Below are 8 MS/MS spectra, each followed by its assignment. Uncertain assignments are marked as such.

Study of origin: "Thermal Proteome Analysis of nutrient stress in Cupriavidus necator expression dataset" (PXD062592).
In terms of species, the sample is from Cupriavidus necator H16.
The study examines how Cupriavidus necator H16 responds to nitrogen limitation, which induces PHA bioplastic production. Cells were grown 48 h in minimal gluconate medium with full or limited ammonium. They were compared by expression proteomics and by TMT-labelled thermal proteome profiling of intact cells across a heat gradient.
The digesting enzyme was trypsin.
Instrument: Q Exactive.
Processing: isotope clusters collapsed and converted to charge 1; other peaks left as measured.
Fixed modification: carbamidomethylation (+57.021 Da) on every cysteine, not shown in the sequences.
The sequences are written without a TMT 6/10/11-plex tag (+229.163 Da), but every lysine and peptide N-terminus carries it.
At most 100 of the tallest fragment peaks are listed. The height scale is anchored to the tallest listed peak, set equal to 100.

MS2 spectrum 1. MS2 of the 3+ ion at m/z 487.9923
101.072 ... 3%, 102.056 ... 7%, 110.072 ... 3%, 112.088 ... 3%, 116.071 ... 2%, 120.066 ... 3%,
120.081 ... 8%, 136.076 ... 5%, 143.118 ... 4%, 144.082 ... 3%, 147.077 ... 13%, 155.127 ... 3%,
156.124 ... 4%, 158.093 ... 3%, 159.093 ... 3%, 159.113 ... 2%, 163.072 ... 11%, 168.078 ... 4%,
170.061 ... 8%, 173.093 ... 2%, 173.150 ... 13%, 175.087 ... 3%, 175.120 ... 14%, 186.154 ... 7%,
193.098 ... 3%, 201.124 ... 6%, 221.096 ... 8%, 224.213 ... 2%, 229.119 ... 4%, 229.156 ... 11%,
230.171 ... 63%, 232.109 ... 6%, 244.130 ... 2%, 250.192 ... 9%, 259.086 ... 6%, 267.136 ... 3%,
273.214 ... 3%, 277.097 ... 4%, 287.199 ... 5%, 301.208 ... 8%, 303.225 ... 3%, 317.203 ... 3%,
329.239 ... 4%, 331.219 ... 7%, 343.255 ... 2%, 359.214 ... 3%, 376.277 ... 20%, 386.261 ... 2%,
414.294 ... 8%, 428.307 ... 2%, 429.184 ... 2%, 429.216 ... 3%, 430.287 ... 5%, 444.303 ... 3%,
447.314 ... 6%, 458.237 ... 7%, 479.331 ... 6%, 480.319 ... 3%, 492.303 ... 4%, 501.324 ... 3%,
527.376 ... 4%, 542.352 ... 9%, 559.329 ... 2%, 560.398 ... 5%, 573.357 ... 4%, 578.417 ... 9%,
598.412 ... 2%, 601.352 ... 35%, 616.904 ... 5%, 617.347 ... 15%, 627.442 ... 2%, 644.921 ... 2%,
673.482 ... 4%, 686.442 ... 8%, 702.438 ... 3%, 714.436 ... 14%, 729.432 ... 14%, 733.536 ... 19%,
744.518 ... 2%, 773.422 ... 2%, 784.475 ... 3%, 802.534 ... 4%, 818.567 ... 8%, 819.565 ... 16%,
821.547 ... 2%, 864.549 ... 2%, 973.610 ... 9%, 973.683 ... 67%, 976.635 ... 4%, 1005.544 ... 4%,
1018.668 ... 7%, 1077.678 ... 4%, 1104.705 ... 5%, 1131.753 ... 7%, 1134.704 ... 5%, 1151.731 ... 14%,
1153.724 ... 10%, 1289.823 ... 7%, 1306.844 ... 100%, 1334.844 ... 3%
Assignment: unassigned

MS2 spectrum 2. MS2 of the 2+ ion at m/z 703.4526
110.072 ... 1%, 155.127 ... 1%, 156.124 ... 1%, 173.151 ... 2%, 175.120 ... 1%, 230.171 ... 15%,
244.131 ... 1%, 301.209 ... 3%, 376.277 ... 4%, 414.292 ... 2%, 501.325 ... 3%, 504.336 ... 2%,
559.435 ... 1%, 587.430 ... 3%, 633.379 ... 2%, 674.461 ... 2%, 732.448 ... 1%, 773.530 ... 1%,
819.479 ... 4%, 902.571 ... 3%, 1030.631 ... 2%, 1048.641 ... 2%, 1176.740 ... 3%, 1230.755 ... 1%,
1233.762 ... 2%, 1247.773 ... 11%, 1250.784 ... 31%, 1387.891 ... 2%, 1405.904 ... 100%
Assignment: unassigned

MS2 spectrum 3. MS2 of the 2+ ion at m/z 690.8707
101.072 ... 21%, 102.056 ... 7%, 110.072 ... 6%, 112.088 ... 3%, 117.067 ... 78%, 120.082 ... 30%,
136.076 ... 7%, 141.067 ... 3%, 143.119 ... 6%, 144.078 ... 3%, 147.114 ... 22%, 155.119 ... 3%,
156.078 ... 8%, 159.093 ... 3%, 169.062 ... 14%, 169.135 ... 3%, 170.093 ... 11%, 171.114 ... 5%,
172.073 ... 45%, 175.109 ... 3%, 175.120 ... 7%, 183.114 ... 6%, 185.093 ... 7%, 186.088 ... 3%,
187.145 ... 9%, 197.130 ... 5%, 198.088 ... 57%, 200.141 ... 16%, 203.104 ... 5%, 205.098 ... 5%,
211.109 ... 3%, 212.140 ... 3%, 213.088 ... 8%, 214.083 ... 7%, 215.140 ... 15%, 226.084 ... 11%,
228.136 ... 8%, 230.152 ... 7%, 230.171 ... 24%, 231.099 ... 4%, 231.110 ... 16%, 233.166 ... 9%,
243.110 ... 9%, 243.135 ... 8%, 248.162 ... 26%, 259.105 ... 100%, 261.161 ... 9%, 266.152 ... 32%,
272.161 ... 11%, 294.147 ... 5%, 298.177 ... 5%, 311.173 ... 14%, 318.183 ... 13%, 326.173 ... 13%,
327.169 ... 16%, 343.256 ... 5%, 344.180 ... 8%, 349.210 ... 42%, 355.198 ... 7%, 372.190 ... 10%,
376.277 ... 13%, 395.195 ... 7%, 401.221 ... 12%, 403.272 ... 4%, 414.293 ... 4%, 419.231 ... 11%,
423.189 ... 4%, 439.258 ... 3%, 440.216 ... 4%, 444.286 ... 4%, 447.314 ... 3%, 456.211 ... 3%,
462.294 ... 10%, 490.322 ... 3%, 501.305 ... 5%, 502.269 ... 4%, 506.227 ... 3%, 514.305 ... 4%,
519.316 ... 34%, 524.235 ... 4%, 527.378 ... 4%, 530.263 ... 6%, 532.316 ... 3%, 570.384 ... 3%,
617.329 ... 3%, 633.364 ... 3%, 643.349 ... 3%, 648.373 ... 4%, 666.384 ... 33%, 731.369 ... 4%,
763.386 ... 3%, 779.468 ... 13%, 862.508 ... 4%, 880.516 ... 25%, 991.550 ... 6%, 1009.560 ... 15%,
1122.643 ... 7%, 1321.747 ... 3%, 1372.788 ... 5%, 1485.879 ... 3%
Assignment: no reliable match

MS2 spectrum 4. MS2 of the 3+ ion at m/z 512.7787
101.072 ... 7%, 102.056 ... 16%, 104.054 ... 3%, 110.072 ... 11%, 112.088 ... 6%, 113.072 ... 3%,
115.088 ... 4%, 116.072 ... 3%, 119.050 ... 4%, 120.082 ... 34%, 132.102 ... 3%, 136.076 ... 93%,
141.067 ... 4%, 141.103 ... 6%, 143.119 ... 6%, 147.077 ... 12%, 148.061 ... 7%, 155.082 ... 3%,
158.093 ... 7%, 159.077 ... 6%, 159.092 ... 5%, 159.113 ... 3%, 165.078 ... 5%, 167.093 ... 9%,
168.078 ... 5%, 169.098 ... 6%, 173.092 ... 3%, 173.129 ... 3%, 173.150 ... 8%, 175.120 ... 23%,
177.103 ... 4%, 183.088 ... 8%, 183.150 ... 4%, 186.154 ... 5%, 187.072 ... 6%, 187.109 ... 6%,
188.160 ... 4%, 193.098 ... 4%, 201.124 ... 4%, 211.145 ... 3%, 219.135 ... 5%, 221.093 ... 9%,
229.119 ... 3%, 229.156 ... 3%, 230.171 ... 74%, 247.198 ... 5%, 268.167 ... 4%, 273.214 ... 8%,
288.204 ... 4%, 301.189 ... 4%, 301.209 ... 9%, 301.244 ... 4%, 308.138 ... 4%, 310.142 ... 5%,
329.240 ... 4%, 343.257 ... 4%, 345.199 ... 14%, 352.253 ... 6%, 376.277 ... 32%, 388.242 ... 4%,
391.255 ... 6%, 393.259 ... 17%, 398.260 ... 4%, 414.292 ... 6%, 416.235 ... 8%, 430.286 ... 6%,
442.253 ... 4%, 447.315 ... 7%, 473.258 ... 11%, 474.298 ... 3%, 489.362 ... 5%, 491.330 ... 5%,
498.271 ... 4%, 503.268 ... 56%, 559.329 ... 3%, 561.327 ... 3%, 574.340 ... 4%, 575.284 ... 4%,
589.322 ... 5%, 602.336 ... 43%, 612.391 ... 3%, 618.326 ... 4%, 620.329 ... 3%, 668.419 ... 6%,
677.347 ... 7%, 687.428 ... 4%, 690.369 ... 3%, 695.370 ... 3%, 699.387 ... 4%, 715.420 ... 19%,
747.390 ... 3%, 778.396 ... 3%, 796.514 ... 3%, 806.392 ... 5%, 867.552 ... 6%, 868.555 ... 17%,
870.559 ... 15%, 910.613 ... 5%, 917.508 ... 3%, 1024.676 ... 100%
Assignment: no peptide assigned

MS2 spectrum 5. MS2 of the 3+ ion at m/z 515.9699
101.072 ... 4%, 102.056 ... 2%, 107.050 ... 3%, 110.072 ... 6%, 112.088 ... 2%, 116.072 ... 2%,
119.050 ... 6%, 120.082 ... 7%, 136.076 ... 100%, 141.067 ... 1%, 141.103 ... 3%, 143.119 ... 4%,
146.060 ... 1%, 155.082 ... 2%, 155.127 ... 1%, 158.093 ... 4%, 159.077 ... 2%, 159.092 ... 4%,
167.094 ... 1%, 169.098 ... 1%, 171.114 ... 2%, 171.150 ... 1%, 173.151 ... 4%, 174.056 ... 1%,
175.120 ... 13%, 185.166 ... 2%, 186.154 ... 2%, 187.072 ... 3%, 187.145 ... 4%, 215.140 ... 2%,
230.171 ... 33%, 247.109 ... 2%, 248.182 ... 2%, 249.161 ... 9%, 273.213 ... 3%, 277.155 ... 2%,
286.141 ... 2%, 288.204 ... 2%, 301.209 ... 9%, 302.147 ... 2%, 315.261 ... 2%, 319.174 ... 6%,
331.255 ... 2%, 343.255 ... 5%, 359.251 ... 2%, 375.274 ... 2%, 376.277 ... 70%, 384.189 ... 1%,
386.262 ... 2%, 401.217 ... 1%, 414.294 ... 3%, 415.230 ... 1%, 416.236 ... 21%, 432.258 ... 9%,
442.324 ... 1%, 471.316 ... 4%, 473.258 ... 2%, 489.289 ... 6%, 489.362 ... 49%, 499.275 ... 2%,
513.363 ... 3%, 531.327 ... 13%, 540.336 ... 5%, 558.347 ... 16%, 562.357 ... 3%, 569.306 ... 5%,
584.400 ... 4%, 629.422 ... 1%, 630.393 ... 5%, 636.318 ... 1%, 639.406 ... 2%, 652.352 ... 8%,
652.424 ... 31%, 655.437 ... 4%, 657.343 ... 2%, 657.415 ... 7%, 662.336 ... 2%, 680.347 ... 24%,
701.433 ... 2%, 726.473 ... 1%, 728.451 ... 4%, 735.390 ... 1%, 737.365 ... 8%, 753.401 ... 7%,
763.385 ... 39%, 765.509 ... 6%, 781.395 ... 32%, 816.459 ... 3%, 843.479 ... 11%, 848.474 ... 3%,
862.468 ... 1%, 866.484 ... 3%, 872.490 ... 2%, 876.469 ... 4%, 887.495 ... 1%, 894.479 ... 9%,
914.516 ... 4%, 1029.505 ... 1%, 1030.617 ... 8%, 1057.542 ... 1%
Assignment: no confident match

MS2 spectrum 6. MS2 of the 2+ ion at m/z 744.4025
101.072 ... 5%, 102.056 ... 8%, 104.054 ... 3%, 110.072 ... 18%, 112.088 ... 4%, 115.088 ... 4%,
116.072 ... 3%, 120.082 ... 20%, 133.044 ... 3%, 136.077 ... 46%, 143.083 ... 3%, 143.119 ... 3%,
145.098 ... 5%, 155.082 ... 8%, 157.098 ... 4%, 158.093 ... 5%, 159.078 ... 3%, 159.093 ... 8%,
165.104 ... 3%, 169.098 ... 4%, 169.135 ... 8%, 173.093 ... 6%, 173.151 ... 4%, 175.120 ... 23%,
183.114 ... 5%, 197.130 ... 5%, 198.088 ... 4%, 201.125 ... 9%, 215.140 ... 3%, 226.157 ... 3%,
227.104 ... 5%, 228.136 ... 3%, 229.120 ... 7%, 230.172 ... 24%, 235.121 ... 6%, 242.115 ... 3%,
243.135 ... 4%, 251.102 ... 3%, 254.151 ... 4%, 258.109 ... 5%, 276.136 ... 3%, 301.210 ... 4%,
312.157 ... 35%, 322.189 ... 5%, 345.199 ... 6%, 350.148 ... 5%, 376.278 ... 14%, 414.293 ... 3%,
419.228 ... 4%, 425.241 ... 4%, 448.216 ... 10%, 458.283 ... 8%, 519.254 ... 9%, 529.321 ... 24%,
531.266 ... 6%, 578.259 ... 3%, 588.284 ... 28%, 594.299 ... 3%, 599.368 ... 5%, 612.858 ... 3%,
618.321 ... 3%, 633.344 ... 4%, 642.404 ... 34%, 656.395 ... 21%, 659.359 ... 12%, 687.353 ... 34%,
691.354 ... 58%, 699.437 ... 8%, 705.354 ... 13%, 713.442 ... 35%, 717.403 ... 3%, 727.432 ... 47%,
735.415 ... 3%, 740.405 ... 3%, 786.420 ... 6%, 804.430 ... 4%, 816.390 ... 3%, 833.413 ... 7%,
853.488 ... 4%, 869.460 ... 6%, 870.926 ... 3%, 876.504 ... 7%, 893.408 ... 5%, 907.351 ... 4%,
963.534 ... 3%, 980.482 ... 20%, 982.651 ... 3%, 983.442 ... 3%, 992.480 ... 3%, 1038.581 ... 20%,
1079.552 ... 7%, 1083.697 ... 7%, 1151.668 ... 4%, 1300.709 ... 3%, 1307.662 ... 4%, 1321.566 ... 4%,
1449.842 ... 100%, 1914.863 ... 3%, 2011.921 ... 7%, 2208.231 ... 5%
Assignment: not identified

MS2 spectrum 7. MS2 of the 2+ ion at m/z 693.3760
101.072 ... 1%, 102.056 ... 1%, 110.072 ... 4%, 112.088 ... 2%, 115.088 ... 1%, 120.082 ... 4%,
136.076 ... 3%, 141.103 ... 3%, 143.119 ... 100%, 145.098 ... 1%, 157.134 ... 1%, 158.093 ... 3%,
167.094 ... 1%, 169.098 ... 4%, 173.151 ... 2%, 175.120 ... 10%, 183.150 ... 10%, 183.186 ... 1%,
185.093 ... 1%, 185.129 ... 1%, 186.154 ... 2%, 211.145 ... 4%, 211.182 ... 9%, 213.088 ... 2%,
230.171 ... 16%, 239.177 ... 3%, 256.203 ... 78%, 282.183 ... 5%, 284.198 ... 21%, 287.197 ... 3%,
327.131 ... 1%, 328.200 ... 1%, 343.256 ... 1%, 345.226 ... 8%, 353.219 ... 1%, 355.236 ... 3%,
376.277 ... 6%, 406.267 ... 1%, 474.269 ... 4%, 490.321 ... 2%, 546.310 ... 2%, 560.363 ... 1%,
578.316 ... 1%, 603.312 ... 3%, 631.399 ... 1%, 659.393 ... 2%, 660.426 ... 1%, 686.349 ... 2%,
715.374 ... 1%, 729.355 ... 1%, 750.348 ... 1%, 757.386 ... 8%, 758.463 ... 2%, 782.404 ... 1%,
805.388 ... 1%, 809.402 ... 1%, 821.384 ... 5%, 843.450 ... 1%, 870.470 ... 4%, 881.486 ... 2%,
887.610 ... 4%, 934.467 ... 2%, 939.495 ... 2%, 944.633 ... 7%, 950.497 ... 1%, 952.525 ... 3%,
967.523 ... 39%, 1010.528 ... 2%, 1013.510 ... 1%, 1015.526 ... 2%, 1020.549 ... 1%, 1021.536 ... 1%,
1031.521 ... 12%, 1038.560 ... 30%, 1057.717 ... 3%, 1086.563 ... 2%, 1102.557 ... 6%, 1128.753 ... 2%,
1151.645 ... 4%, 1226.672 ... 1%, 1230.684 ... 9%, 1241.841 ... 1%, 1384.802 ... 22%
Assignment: unknown

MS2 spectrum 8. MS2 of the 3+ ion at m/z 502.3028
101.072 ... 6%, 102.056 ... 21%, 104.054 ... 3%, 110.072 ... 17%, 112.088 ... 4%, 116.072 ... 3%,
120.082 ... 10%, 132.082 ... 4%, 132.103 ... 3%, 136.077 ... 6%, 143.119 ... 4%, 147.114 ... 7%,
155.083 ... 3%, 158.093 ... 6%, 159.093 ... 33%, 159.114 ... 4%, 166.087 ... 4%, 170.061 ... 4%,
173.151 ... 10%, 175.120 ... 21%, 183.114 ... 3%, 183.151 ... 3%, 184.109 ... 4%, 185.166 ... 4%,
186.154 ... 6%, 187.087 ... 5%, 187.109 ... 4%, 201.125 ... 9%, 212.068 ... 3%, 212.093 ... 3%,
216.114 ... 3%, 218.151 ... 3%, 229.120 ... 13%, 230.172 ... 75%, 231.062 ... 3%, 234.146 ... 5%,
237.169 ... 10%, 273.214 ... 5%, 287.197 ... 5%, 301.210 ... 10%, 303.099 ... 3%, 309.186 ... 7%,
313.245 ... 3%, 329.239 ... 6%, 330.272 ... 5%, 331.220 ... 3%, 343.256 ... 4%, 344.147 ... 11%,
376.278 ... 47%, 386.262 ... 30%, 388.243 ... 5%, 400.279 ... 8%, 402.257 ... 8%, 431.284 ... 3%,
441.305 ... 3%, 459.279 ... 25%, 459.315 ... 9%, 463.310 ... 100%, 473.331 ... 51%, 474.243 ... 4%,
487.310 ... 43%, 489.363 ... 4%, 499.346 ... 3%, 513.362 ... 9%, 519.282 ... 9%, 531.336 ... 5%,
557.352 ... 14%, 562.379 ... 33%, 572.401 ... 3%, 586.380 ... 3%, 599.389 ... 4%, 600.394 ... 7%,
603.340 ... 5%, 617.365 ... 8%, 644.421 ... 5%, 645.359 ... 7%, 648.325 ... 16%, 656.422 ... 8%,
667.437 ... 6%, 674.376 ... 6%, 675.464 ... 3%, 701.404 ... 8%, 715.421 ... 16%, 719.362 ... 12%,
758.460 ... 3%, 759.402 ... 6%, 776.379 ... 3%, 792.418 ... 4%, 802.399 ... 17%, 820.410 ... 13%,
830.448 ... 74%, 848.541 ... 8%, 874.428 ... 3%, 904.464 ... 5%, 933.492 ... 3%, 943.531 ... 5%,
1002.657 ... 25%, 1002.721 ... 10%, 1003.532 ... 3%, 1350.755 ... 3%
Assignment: TGMEATLVPK (90%)
Mass error: +8.6 ppm
Residues whose order the peaks leave open: none
Marked peaks:
376.278: y1
473.331: y2
237.169: y2 2+
572.401: y3
331.220: b1
388.243: b2
519.282: b3
648.325: b4
719.362: b5
820.410: b6
933.492: b7
802.399: b6-H2O
792.418: a6
102.056: imm(E)
104.054: imm(M)
230.172: intact tag